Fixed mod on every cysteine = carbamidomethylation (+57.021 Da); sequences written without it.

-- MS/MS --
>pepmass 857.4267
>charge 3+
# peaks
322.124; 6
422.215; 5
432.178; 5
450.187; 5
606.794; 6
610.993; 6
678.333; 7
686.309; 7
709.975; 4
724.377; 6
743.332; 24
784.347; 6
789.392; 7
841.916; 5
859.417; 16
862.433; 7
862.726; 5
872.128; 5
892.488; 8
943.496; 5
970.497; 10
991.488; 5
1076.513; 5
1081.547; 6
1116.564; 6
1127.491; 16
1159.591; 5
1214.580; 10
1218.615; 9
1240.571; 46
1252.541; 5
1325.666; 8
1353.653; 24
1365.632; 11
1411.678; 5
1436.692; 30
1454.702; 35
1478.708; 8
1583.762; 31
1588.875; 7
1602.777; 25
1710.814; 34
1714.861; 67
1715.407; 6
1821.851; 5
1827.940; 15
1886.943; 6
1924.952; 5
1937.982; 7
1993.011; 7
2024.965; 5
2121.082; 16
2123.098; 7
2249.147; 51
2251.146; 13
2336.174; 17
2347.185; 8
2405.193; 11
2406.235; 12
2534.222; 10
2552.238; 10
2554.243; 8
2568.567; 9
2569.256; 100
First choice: FFHSGAHIDDLITFLIGHVQSSE
Chance of being right: 0.99
PTMs: none
Formula: C118H172N30O35
Monoisotopic mass: 2569.2601 Da
Intensity explained: 49%
Backbone bonds with an ion: 11 of 22
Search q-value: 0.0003
From protein: Protein CIP2A (Cip2a, Q8BWY9)
Location: 135-157
Taxon: Mus musculus
Measured neutral mass: 2569.258 Da
Specificity: one end was not made by the enzyme
Fragment ions:
322.124: y3
450.187: y4
686.309: y6
743.332: y7
1116.564: y10
784.347: b7
1127.491: b10
1240.571: b11
1353.653: b12
1454.702: b13
1714.861: b15
1827.940: b16
2121.082: b19
2249.147: b20
2336.174: b21
1436.692: b13-H2O
1583.762: b14-H2O
1159.591: b21-H2O++
2405.193: b22-H2O
1325.666: a12
422.215: GHVQ internal

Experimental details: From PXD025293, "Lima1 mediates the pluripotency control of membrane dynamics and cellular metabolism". Source organism: Mus musculus. Conditions of this sample: treatment: proximity-dependent biotinylation of Lima1 interactors; extract: anti-biotin antibody enrichment of biotinylated peptides. Digestion of the proteins employed trypsin. Analysis was carried out on timsTOF Pro. Fragments with a clear isotope pattern were recalculated as singly charged ions.